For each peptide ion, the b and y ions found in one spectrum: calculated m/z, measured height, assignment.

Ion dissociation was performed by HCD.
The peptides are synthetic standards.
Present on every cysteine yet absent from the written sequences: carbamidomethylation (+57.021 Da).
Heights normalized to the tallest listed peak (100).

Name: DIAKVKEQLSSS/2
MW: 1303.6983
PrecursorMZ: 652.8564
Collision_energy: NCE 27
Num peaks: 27
106.050 3 y1
193.082 36 y2
229.118 98 b2
280.114 25 y3
300.155 37 b3
393.198 13 y4
428.250 21 b4
439.235 1 y8^2
456.761 6 b8^2
503.282 33 y9^2
513.303 41 b9^2
521.257 11 y5
527.319 48 b5
538.801 100 y10^2
556.819 58 b10^2
595.343 37 y11^2
600.335 56 b11^2
650.299 8 y6
655.414 12 b6
778.394 43 y7
784.456 14 b7
877.463 62 y8
912.515 19 b8
1005.557 26 y9
1025.599 26 b9
1076.595 33 y10
1112.631 11 b10

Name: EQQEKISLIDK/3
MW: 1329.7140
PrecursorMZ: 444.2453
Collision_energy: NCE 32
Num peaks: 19
147.113 43 y1
188.116 2 y3^2
244.658 3 y4^2
258.108 19 b2
262.140 100 y2
288.174 2 y5^2
375.224 65 y3
408.763 11 y7^2
473.284 3 y8^2
488.308 33 y4
515.210 1 b4
537.314 2 y9^2
575.340 94 y5
643.305 1 b5
688.424 29 y6
756.389 1 b6
816.519 7 y7
843.421 1 b7
945.562 2 y8

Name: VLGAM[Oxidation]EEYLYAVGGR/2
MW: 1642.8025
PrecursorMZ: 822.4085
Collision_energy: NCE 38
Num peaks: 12
175.119 56 y1
213.160 42 b2
232.140 14 y2
270.181 51 b3
289.162 73 y3
388.230 40 y4
459.267 59 y5
622.331 90 y6
735.415 78 y7
898.478 100 y8
1027.521 70 y9
1156.563 71 y10